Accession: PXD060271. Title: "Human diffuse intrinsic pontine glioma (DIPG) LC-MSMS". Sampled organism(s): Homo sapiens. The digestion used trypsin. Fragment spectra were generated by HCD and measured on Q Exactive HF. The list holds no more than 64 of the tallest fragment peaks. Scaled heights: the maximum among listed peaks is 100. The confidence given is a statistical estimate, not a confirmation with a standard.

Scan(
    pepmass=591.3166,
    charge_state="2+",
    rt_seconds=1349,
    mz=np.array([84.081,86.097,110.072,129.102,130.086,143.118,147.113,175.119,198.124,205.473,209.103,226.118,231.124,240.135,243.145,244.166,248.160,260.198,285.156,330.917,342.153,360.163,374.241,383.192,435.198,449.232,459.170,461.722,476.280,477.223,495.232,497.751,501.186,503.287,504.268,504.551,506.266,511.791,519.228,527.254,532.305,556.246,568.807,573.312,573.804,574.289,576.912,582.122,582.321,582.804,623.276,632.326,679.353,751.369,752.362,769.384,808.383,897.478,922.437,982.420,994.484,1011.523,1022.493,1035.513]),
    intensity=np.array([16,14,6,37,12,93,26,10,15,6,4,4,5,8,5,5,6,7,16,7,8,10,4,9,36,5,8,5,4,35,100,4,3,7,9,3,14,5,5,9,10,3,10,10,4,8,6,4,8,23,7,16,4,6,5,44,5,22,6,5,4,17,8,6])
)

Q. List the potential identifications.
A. [Carbamidomethyl]-LNKHEENLK - strong, 85%

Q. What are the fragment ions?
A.
143.118,a1
769.384,y6
129.102,y1-H2O
147.113,y1
582.804,precursor-NH3 2+
897.478,y7
1011.523,y8
632.326,y5
84.081,imm(K-NH3)
285.156,b2
506.266,y8 2+
86.097,imm(L/I)
130.086,y1-NH3
532.305,b4-H2O
260.198,y2
503.287,y4
751.369,y6-H2O
110.072,imm(H)
1035.513,b8
922.437,b7
243.145,internal-NK
461.722,b7 2+
752.362,y6-NH3
374.241,y3
679.353,b5
497.751,y8-NH3 2+

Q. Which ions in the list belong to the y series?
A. y1, y2, y3, y4, y5, y6, y7 and y8.

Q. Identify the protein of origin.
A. Large ribosomal subunit protein uL29 (RPL35, P42766), residues 95 to 103.

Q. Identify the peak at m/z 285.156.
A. The identity of the m/z 285.156 peak is b2: the first 2 residues (LN), charge 1+.

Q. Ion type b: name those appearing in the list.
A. b2, b5, b7 and b8.